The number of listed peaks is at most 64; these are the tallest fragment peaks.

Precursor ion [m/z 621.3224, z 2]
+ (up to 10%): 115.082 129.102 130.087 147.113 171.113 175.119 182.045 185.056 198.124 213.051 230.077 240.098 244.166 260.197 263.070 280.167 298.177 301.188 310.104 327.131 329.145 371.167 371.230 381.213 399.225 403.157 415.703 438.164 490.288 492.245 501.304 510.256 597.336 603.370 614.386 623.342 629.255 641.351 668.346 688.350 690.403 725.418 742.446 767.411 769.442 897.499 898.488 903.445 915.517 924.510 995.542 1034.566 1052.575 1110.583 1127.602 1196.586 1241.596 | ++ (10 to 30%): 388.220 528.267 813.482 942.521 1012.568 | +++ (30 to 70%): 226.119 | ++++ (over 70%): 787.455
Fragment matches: y1 at 147.11; y4 at 490.29; y5 at 603.37; y6 at 690.40; y7 at 787.46; y8 at 915.52; y9 at 1012.57; b2 at 230.08; b3 at 327.13; y1-H2O at 129.10; y1-NH3 at 130.09; y3-H2O at 371.23; y7-H2O at 769.44; y8-H2O at 897.50; y8-NH3 at 898.49; y9-NH3 at 995.54; b2-NH3 at 213.05; b3-NH3 at 310.10; b4-NH3 at 438.16; PQ-CO internal at 198.12; PQ internal at 226.12; PSI-H2O internal at 280.17; PSI internal at 298.18; PSIT internal at 399.23; PSITE[Methyl]V internal at 641.35
Call: DNPQPSITE[Methyl]VK
Probability correct: 0.50
Runners-up: anything else (prob. 0.50)

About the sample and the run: Sample details: organism: Cuerna striata; material: spermatostyles (pooled from several males); extract: SDS-PAGE gel slice, in-gel tryptic digest; fraction: gel slice 2. Protease used: trypsin. These spectra were measured on Orbitrap Fusion Lumos.